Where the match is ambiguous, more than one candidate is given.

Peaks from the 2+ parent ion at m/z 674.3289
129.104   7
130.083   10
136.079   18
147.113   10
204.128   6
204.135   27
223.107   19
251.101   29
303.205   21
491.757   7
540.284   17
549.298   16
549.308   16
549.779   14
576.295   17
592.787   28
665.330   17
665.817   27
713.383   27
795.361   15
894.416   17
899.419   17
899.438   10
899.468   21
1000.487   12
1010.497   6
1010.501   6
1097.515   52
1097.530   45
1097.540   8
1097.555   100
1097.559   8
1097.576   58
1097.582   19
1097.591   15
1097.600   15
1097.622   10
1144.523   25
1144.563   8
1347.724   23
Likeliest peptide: YSPTWHC(+57.02)IVGK, 0.99
Mods: carbamidomethylation on C7
Chemical formula: C62H90N16O16S
Precursor error: -0.7 ppm
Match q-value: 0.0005
Fragment matches: 129.104: y1-H2O+, 136.079: Y immonium, 147.113: y1+, 204.135: y2+, 223.107: a2+, 251.101: b2+, 303.205: y3+, 491.757: y8-H2O++, 540.284: y9-H2O++, 592.787: y10++, 665.330: precursor-H2O++, 665.817: precursor-NH3++, 713.383: y6+, 795.361: int. PTWHC(+57.02)I, 899.468: y7+, 1000.487: y8+, 1097.555: y9+, 1144.523: b9+

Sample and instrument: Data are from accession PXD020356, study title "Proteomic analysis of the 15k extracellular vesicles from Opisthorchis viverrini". The sample was sourced from Opisthorchis viverrini. The sample: material: extracellular vesicles pelleting at 15,000 g (microvesicles); extract: EV cargo (luminal) proteins. Proteins were proteolysed with trypsin. Which instrument? TripleTOF 6600.